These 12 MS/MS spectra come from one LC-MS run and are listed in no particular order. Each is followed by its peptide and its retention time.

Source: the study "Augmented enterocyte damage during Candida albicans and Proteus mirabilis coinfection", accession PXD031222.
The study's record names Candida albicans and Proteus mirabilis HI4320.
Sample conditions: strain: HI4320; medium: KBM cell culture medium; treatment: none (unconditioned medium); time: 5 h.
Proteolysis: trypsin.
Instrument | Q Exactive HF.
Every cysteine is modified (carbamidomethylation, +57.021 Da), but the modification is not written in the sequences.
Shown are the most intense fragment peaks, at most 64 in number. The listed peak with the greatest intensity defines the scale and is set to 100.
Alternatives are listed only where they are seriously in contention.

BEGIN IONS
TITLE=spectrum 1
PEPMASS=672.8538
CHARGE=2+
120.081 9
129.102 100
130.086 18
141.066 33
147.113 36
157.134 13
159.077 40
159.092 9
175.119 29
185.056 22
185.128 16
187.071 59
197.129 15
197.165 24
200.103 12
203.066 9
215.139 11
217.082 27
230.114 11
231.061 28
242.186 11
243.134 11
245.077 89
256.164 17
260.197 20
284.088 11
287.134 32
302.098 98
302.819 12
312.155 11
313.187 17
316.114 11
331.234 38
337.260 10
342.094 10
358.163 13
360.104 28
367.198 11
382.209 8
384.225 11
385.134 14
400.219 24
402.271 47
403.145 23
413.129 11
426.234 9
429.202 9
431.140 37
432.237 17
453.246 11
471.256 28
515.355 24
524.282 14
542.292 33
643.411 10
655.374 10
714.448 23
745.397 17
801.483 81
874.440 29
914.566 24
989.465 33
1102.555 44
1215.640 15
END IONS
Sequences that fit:
1) ADDEISAQLAALK (confidence 99%)
Annotated peaks: 129.102 y1-H2O, 130.086 y1-NH3, 147.113 y1, 159.077 a2, 187.071 b2, 256.164 LAA internal, 260.197 y2, 284.088 b3-H2O, 287.134 SAQ internal, 302.098 b3, 313.187 AQL internal, 331.234 y3, 342.094 DDE-H2O internal, 358.163 DEI internal, 360.104 DDE internal, 384.225 AQLA internal, 400.219 ISAQ internal, 402.271 y4, 403.145 a4, 413.129 b4-H2O, 431.140 b4, 515.355 y5, 643.411 y6, 714.448 y7, 801.483 y8, 914.566 y9
Probably mixed in: KLIDEAIEWAR [z=2] - 175.119 y1, 242.186 b2, 432.237 y3, 745.397 y6, 874.440 y7, 989.465 y8, 1102.555 y9, 1215.640 y10
RT (min): 93.6

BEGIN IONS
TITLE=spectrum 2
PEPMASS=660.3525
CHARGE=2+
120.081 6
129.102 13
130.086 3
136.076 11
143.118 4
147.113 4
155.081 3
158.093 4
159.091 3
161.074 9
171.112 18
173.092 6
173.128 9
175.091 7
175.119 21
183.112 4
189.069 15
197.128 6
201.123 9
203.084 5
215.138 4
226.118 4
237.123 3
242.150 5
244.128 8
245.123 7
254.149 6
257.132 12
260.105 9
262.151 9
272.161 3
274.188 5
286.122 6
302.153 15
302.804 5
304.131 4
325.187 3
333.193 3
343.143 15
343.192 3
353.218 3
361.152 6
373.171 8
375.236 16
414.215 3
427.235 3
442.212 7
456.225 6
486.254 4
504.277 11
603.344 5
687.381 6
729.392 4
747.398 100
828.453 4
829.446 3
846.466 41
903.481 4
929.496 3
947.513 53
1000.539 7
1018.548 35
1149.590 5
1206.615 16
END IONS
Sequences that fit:
1) IGMATVSGVEISR (confidence 99%)
Annotated peaks: 143.118 a2, 155.081 AT-H2O internal, 158.093 y1-NH3, 161.074 GM-CO internal, 171.112 b2, 173.092 AT internal, 173.128 TV-CO internal, 175.091 MA-CO internal, 175.119 y1, 183.112 TV-H2O internal, 189.069 GM internal, 201.123 TV internal, 203.084 MA internal, 226.118 VSG-H2O internal, 244.128 VSG internal, 245.123 y2-NH3, 254.149 ATV-H2O internal, 260.105 GMA internal, 262.151 y2, 272.161 ATV internal, 286.122 MAT-H2O internal, 302.153 b3, 304.131 MAT internal, 361.152 GMAT internal, 373.171 SGVE internal, 375.236 y3, 456.225 b5-H2O, 504.277 y4, 603.344 y5, 729.392 y7-H2O, 747.398 y7, 828.453 y8-H2O, 829.446 y8-NH3, 846.466 y8, 929.496 y9-H2O, 947.513 y9, 1000.539 y10-H2O, 1018.548 y10, 1149.590 y11, 1206.615 y12
RT (min): 69.6

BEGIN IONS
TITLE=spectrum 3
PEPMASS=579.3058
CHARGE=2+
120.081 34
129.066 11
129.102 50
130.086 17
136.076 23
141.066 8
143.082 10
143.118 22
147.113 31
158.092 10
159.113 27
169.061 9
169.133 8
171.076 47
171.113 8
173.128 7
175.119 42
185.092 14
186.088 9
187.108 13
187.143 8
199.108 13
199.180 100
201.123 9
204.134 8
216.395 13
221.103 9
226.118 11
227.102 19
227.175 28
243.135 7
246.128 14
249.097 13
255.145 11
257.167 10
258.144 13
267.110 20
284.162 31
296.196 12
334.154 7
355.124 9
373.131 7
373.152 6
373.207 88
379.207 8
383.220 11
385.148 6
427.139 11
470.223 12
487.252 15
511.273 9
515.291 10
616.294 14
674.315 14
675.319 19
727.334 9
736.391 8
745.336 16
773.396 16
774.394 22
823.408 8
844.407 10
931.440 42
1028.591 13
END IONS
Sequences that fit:
1) LLSVEENPEK (confidence 99%)
Annotated peaks: 129.102 y1-H2O, 130.086 y1-NH3, 147.113 y1, 199.180 a2, 227.175 b2, 258.144 y2-H2O, 296.196 b3-H2O, 373.207 y3, 470.223 y4-NH3, 487.252 y4, 616.294 y5, 727.334 y6-H2O, 745.336 y6, 844.407 y7, 931.440 y8
RT (min): 33.1

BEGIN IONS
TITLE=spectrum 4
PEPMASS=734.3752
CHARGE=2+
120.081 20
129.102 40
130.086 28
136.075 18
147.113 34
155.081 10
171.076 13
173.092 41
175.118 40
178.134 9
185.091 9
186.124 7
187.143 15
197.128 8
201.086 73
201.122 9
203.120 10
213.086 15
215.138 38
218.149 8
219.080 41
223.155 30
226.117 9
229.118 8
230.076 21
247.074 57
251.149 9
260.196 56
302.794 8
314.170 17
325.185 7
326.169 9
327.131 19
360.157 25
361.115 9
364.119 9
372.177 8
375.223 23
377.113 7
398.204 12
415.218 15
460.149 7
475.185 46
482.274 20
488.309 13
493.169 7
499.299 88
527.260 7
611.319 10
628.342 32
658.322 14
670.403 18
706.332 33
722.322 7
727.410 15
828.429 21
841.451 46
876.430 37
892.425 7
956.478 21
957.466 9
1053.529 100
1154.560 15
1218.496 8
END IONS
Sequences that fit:
1) AEITPDNVEPQVR (confidence 99%)
Annotated peaks: 173.092 a2, 175.118 y1, 201.086 b2, 314.170 b3, 325.185 PQV internal, 326.169 VEP internal, 327.131 PDN internal, 415.218 b4, 482.274 y4-NH3, 499.299 y4, 611.319 y5-NH3, 628.342 y5, 727.410 y6, 841.451 y7, 956.478 y8, 1053.529 y9
RT (min): 49.6

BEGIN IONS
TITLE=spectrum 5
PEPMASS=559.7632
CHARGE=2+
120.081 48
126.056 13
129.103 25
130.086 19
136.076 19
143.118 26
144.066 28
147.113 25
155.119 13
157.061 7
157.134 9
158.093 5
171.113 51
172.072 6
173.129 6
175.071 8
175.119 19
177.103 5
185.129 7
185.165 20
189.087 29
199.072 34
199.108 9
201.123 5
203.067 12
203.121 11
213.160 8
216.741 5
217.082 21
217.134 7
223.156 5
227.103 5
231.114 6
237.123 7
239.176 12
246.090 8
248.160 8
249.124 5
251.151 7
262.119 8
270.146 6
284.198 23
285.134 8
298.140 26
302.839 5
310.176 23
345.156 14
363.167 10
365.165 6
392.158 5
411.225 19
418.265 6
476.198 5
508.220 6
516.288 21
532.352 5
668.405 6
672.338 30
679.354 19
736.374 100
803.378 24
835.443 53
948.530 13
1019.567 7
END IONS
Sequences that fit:
1) DTVMGGFTYK (confidence 99%)
Annotated peaks: 120.081 Imm-F, 129.103 y1-H2O, 130.086 y1-NH3, 136.076 Imm-Y, 147.113 y1, 189.087 a2, 199.072 b2-H2O, 217.082 b2, 246.090 MGG internal, 262.119 GGF internal, 298.140 b3-H2O, 310.176 y2, 363.167 GGFT internal, 411.225 y3, 672.338 y6, 803.378 y7
Probably mixed in: VAIVGYGNIGR [z=2] - 171.113 b2, 175.119 y1, 284.198 b3, 516.288 y5, 679.354 y6, 736.374 y7, 835.443 y8, 948.530 y9, 1019.567 y10
RT (min): 66.0

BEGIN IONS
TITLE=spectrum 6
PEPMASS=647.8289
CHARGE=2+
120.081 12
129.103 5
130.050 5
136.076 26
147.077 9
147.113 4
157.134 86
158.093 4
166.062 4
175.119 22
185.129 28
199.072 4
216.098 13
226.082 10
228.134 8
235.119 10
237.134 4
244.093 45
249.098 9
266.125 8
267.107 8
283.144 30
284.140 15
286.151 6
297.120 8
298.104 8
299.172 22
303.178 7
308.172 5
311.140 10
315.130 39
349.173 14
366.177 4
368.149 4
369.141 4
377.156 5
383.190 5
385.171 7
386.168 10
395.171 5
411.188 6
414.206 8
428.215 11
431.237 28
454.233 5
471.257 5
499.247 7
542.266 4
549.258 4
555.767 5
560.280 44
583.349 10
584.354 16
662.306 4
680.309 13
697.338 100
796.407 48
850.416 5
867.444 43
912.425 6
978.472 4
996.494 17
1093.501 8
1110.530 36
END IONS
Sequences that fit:
1) AINEAVHEQQR (confidence 99%)
Annotated peaks: 157.134 a2, 158.093 y1-NH3, 175.119 y1, 185.129 b2, 216.098 NE-CO internal, 226.082 NE-H2O internal, 228.134 IN internal, 237.134 VH internal, 244.093 NE internal, 249.098 HE-H2O internal, 267.107 HE internal, 286.151 y2-NH3, 297.120 NEA-H2O internal, 299.172 b3, 303.178 y2, 308.172 AVH internal, 315.130 NEA internal, 349.173 y5++, 366.177 VHE internal, 377.156 HEQ-H2O internal, 386.168 EQQ internal, 395.171 HEQ internal, 411.188 b4-NH3, 414.206 y3-NH3, 428.215 b4, 431.237 y3, 471.257 a5, 499.247 b5, 542.266 y4-H2O, 555.767 y9++, 560.280 y4, 680.309 y5-NH3, 697.338 y5, 796.407 y6, 850.416 y7-NH3, 867.444 y7, 978.472 y8-H2O, 996.494 y8, 1093.501 y9-NH3, 1110.530 y9
RT (min): 17.8

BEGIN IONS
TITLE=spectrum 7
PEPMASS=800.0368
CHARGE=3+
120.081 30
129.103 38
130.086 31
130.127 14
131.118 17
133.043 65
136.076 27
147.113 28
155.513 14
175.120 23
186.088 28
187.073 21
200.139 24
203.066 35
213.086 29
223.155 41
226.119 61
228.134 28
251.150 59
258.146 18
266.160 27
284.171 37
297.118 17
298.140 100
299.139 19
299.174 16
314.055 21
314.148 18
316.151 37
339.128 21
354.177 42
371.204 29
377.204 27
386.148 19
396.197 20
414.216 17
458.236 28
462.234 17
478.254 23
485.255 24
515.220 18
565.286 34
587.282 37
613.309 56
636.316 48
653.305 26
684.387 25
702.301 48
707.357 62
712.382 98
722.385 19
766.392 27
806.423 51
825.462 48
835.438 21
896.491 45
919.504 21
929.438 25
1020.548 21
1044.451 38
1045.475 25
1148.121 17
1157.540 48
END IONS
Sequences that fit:
1) DSICPQQGQNLLDNLDESSHK (confidence 99%)
Annotated peaks: 129.103 y1-H2O, 130.086 y1-NH3, 133.043 Imm-C(cam), 147.113 y1, 203.066 b2, 266.160 y2-H2O, 284.171 y2, 298.140 b3-H2O, 314.148 QQG internal, 316.151 b3, 354.177 y3-NH3, 371.204 y3, 386.148 CPQ internal, 458.236 y4, 587.282 y5, 653.305 PQQGQN internal, 702.301 y6, 929.438 y8, 1044.451 y9, 1157.540 y10
Probably mixed in: HIYAQVIAPNGSETLVAASTTEK [z=3] - 251.150 b2, 377.204 y3, 414.216 b3, 478.254 y4, 565.286 y5, 613.309 b5, 636.316 y6, 707.357 y7, 712.382 b6, 806.423 y8, 825.462 b7
RT (min): 97.7

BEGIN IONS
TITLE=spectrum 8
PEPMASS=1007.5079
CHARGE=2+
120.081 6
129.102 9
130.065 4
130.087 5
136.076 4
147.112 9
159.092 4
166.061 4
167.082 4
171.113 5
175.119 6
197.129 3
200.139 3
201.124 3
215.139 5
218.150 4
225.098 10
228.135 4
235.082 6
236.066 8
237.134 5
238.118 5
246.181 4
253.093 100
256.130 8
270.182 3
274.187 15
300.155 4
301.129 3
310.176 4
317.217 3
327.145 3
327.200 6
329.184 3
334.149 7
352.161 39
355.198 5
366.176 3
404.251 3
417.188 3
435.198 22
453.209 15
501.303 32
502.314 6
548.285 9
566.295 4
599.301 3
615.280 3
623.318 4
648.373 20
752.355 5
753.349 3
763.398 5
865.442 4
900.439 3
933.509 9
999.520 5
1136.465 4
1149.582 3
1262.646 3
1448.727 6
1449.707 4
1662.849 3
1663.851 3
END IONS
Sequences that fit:
1) DHVTLGELTDGLDFPSAVK (confidence 99%)
Annotated peaks: 120.081 Imm-F, 129.102 y1-H2O, 130.087 y1-NH3, 147.112 y1, 171.113 LG internal, 197.129 TL-H2O internal, 201.124 VT internal, 215.139 TL internal, 225.098 a2, 235.082 b2-H2O, 237.134 HV internal, 238.118 PSA-H2O internal, 246.181 y2, 253.093 b2, 256.130 PSA internal, 300.155 LGE internal, 317.217 y3, 334.149 b3-H2O, 352.161 b3, 355.198 PSAV internal, 404.251 y4, 435.198 b4-H2O, 453.209 b4, 501.303 y5, 548.285 b5-H2O, 566.295 b5, 623.318 b6, 648.373 y6, 752.355 b7, 763.398 y7, 865.442 b8, 933.509 y9, 1149.582 y11, 1448.727 y14, 1662.849 y16, 1663.851 y16 isotope
RT (min): 147.0

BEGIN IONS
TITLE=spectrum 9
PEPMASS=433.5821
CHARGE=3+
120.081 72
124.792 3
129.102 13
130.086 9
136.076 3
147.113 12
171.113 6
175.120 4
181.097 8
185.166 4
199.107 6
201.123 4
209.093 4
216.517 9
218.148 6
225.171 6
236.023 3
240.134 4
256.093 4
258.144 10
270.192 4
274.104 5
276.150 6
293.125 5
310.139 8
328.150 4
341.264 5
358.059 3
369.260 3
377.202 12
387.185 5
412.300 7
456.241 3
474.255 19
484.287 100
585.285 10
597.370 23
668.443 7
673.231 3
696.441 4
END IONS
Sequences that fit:
1) RLVDIVEPTEK (confidence 99%)
Annotated peaks: 129.102 y1-H2O, 130.086 y1-NH3, 147.113 y1, 171.113 PT-CO internal, 181.097 PT-H2O internal, 199.107 PT internal, 258.144 y2-H2O, 270.192 b2, 310.139 EPT-H2O internal, 328.150 EPT internal, 341.264 a3, 369.260 b3, 377.202 y3, 456.241 y4-H2O, 474.255 y4, 484.287 b4, 585.285 y5-H2O, 597.370 b5, 668.443 a6, 696.441 b6
RT (min): 44.5

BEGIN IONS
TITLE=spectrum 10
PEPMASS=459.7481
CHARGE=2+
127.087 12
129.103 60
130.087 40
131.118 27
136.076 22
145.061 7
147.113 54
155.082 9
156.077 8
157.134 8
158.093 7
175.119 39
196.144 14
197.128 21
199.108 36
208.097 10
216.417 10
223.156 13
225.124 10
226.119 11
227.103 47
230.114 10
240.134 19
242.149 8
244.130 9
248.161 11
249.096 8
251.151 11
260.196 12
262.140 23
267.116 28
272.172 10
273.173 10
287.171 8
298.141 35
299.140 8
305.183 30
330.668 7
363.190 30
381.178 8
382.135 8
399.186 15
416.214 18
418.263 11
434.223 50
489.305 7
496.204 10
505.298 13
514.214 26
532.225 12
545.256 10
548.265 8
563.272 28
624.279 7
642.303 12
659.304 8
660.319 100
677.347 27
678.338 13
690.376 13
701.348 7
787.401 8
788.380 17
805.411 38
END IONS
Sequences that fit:
1) LQGDSIGTK (confidence 99%)
Annotated peaks: 129.103 y1-H2O, 130.087 y1-NH3, 147.113 y1, 225.124 b2-NH3, 242.149 b2, 248.161 y2, 287.171 y3-H2O, 305.183 y3, 330.668 y7-NH3++, 418.263 y4, 505.298 y5, 660.319 y7-NH3, 677.347 y7, 787.401 y8-H2O, 788.380 y8-NH3, 805.411 y8
RT (min): 19.2

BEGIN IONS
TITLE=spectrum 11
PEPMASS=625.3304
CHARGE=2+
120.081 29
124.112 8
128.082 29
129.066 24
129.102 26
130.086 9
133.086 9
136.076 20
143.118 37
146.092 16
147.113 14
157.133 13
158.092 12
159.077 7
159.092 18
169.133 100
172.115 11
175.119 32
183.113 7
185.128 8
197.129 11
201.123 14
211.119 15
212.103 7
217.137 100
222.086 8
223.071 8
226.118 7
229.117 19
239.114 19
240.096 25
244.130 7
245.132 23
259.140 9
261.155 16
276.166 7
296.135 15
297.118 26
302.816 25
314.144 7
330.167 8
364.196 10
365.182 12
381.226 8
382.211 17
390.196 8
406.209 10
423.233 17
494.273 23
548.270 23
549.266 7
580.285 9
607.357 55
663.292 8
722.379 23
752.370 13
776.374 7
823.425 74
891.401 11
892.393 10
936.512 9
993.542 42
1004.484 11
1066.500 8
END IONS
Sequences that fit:
1) QQGITDLAFTR (confidence 99%)
Annotated peaks: 120.081 Imm-F, 158.092 y1-NH3, 175.119 y1, 239.114 b2-H2O, 240.096 b2-NH3, 259.140 y2-NH3, 276.166 y2, 296.135 b3-H2O, 297.118 b3-NH3, 314.144 b3, 330.167 ITD internal, 406.209 y3-NH3, 423.233 y3, 494.273 y4, 607.357 y5, 722.379 y6, 823.425 y7, 936.512 y8, 993.542 y9
Probably mixed in: IMIDLDGTENK [z=2] - 147.113 y1, 245.132 b2, 261.155 y2, 390.196 y3, 548.270 y5, 663.292 y6, 776.374 y7, 891.401 y8, 1004.484 y9
RT (min): 70.8

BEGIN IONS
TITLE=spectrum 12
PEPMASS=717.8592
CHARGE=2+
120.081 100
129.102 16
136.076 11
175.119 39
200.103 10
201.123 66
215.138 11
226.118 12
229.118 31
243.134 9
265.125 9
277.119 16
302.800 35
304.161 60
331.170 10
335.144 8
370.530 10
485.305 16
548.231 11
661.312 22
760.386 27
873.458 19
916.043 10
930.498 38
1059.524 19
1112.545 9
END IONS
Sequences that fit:
1) DLFEGLVIEDER (confidence 99%)
Annotated peaks: 120.081 Imm-F, 175.119 y1, 201.123 a2, 215.138 IE-CO internal, 229.118 b2, 243.134 IE internal, 277.119 FE internal, 304.161 y2, 548.231 y4, 661.312 y5, 760.386 y6, 873.458 y7, 930.498 y8, 1059.524 y9
RT (min): 148.4